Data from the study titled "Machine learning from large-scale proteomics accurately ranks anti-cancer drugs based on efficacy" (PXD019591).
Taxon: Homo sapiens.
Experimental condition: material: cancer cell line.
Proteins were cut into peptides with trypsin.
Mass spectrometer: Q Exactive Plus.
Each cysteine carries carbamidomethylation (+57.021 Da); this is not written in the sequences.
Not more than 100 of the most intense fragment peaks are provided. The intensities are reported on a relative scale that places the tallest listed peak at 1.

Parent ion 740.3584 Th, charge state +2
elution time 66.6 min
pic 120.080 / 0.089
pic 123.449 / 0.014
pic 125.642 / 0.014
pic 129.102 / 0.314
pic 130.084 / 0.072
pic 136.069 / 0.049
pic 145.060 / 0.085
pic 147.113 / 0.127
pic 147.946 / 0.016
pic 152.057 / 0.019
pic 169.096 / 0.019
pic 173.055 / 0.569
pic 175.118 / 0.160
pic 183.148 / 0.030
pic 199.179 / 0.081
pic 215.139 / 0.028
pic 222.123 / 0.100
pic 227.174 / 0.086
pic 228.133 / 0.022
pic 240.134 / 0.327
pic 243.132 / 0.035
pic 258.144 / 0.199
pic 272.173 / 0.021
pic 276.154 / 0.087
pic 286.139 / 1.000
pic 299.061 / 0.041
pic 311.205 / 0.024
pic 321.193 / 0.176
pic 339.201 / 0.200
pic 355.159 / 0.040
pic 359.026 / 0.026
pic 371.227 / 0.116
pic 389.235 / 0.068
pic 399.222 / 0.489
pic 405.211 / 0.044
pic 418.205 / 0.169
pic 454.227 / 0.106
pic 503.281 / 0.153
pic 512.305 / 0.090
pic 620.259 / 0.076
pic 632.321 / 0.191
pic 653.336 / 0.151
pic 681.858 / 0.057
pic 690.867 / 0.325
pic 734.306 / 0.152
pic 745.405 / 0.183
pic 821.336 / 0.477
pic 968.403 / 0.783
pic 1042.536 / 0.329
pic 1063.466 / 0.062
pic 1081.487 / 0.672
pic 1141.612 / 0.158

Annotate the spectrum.
| m/z | ion |
|---|---|
| 175.118 | y1 +R |
| 418.205 | y3 +NE |
| 620.259 | y5 +SD |
| 734.306 | y6 +N |
| 821.336 | y7 +S |
| 968.403 | y8 +F |
| 1081.487 | y9 +L |
| 173.055 | b1 +[Carbamyl]-E |
| 286.139 | b2 +L |
| 399.222 | b3 +I |
| 512.305 | b4 +L |
| 145.060 | a1 |
| 258.144 | a2 |
| 371.227 | a3 |
| 199.179 | internal-LI-CO |
| 227.174 | internal-LI |
| 120.080 | Imm-F |

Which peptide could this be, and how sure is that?
[Carbamyl]-ELILFSNSDNER, probable, 90%

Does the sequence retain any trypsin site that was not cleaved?
No, none.

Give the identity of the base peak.
The peak at m/z 286.139 is the ion b2, which here means the first 2 residues (EL), charge 1+.

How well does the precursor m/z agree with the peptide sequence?
Theory gives m/z 740.3573; the error is then +1.4 ppm.

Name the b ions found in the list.
b1, b2, b3 and b4.